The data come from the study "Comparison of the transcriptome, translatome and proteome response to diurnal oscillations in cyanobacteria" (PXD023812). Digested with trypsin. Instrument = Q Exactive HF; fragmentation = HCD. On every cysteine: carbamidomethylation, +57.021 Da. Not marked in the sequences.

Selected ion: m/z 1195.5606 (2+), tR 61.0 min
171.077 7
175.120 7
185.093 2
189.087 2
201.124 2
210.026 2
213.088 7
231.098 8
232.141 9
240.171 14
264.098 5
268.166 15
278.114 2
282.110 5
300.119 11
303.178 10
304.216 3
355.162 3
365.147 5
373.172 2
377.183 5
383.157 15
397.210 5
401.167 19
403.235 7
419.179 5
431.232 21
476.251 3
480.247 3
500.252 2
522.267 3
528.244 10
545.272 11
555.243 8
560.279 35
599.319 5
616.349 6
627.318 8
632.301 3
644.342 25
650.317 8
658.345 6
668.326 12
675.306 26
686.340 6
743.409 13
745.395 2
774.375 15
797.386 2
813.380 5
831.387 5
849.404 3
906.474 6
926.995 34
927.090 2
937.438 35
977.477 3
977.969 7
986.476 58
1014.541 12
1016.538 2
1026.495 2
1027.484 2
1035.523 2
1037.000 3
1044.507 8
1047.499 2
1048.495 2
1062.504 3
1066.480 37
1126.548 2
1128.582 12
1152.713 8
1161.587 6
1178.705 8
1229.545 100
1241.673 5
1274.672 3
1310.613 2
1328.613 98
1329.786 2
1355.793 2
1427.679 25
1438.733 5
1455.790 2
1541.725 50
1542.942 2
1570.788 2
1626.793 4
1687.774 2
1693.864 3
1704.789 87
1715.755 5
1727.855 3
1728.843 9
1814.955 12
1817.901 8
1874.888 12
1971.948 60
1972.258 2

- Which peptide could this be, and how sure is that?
  ETSTPGIYNVVYEYVDEQAGR [99%]

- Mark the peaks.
  171.077 int. TS-18; 175.120 y1; 189.087 int. TS; 213.088 b2-18; 231.098 b2; 232.141 y2; 268.166 int. PGI; 278.114 int. YN; 300.119 b3-18; 303.178 y3; 377.183 int. YNV; 401.167 b4-18; 419.179 b4; 431.232 y4; 476.251 int. YNVV; 545.272 int. PGIYN; 555.243 b6-18; 560.279 y5; 644.342 int. PGIYNV; 658.345 a7; 668.326 b7-18; 675.306 y6; 686.340 b7; 774.375 y7; 831.387 b8-18; 849.404 b8; 937.438 y8; 977.477 y17-18^2; 977.969 y17-17^2; 986.476 y17^2; 1037.000 y18^2; 1044.507 b10-18; 1062.504 b10; 1066.480 y9; 1161.587 b11; 1229.545 y10; 1310.613 y11-18; 1328.613 y11; 1427.679 y12; 1541.725 y13; 1687.774 y14-17; 1704.789 y14; 1874.888 y16; 1971.948 y17

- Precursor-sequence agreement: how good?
  Theoretical m/z = 1195.5610, thus error = -0.3 ppm.

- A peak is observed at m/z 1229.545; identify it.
  The identity of the m/z 1229.545 peak is y10: the last 10 residues (YEYVDEQAGR), charge 1+.